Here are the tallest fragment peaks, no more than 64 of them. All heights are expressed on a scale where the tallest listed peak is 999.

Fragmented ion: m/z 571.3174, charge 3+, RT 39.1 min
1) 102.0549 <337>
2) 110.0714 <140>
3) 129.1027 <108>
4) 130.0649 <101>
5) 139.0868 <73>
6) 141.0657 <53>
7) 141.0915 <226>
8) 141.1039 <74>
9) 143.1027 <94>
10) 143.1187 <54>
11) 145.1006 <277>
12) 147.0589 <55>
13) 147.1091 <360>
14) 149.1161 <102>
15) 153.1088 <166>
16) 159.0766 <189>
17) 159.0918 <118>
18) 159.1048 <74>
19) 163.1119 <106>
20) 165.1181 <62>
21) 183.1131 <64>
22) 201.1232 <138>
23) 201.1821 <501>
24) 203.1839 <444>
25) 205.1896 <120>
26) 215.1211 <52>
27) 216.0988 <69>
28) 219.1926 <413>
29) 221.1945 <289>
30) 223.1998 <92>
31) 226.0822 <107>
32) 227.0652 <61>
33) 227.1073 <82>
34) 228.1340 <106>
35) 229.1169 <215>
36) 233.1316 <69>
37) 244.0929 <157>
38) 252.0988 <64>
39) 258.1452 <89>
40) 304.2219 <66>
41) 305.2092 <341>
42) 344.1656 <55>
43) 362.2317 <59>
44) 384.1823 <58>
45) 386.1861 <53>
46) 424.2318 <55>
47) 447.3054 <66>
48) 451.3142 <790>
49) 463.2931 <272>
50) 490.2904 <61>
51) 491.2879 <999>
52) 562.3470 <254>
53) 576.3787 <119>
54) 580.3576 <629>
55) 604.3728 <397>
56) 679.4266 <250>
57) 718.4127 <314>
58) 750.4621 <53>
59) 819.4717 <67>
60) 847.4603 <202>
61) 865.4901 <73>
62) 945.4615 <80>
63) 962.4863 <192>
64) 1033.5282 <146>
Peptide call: (itraq8)-WLNEN(deam)AVEK(itraq8)
Match confidence: 99%
Modified residues: an iTRAQ 8-plex tag on the N-terminus, deamidation on N5 and an iTRAQ 8-plex tag on K9
Elemental formula: C63[13C]14H122N18[15N]2O23
Monoisotopic mass: 1710.9402 Da
Precursor mass error: -5.7 ppm
Intensity explained: 55%
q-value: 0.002
Labelled peaks: 102.0549 (E immonium) | 159.0918 (W immonium) | 201.1232 (VE-CO internal) | 216.0988 (NE-CO internal) | 226.0822 (NE-H2O internal) | 228.1340 (LN internal) | 229.1169 (VE internal) | 244.0929 (NE internal) | 305.2092 (cleaved tag) | 451.3142 (y1) | 463.2931 (a1) | 491.2879 (b1) | 562.3470 (y2-H2O) | 576.3787 (a2) | 580.3576 (y2) | 604.3728 (b2) | 679.4266 (y3) | 718.4127 (b3) | 750.4621 (y4) | 847.4603 (b4) | 865.4901 (y5) | 945.4615 (b5-NH3) | 962.4863 (b5) | 1033.5282 (b6)

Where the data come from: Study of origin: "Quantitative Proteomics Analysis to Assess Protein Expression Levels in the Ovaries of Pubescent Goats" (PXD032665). The sample under study is from Capra hircus. Conditions of this sample: strain: Anhui white goat; material: ovary; itraq mix: prepubertal and pubertal ovaries. The digesting enzyme was trypsin. Note that the instrument was Q Exactive HF.